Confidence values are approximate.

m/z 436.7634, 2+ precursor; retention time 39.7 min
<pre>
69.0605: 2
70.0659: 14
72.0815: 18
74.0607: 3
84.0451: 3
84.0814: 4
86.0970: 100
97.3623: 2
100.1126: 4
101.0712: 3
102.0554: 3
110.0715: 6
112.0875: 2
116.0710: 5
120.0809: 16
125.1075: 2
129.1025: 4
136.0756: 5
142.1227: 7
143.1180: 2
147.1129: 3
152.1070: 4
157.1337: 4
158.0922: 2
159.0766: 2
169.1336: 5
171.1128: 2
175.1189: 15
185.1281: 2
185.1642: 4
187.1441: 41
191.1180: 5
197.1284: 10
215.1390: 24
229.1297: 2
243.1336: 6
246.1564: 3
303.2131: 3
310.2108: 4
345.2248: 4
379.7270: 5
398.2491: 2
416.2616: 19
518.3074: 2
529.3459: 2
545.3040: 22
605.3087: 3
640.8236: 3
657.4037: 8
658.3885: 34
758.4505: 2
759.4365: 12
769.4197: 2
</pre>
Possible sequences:
  LTLEAVAR, 99%
Modifications: none
Theoretical neutral mass: 871.5127 Da
Precursor mass error: -0.5 ppm
Matched intensity: 71%
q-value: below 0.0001
Protein: Transcriptional regulator, TetR family (Pden_0164, A1AYD7)
Species: Paracoccus denitrificans
Observed mass: 871.512 Da
Annotated peaks:
immonium V	72.0815
immonium T	74.0607
immonium E-H2O	84.0451
immonium L/I	86.0970
immonium E	102.0554
immonium R-NH3	112.0875
internal-AV-CO	143.1180
y1-NH3	158.0922
internal-AV	171.1128
y1	175.1189
a2	187.1441
b2-H2O	197.1284
b2	215.1390
y2-NH3	229.1297
internal-LE	243.1336
y2	246.1564
b3-H2O	310.2108
y3	345.2248
y4-H2O	398.2491
y4	416.2616
y5	545.3040
y6	658.3885
y7	759.4365

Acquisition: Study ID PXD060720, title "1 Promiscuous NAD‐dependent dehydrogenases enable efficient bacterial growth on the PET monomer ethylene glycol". The sample was sourced from Paracoccus denitrificans SD1. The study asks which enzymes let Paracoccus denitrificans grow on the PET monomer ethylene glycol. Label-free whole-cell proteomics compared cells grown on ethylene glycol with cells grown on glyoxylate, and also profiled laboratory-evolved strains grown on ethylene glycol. Sample conditions: material: cells. Digestion enzyme: trypsin. Acquired on Orbitrap Exploris 480 with HCD.